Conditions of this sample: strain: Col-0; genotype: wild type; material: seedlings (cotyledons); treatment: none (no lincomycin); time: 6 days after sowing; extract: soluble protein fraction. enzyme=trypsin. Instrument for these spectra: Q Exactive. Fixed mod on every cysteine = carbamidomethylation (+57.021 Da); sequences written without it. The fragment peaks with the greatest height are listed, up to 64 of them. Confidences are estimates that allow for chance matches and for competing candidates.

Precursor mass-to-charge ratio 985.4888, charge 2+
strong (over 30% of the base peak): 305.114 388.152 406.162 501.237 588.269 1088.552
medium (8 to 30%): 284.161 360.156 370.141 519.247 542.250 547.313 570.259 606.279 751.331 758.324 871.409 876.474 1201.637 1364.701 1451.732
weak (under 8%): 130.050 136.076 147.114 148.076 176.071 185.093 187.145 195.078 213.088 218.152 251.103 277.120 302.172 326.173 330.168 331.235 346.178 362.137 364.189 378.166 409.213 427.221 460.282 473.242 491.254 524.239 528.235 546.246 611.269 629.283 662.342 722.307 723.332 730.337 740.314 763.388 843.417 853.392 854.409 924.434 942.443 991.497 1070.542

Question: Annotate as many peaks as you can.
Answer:
y1: 147.114
y2: 218.152
y3: 331.235
y4: 460.282
y5: 547.313
y6: 662.342
y7: 763.388
y8: 876.474
y9: 991.497
y10: 1088.552
y11: 1201.637
y12: 1364.701
y13: 1451.732
b1: 176.071
b2: 305.114
b3: 406.162
b4: 519.247
b5: 606.279
y10-H2O: 1070.542
b3-H2O: 388.152
b4-H2O: 501.237
b5-H2O: 588.269
b6-H2O: 751.331
a1: 148.076
a2: 277.120
a3: 378.166
a4: 491.254
internal-PD-CO: 185.093
internal-PD: 213.088
internal-SY: 251.103
internal-TLS-H2O: 284.161
internal-TLS: 302.172
internal-LPD: 326.173
internal-DLT: 330.168
internal-LSY-H2O: 346.178
internal-LSY: 364.189
internal-PDLT: 427.221
internal-PDLTD: 542.250
internal-PDLTDS: 629.283
immonium Y: 136.076

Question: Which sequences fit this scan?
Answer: (fo)-FETLSYLPDLTDSELAK
Estimated probability: 90%

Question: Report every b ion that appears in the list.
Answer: b1, b2, b3, b4 and b5.

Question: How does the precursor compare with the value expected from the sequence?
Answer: +3.2 ppm, based on a calculated m/z of 985.4857.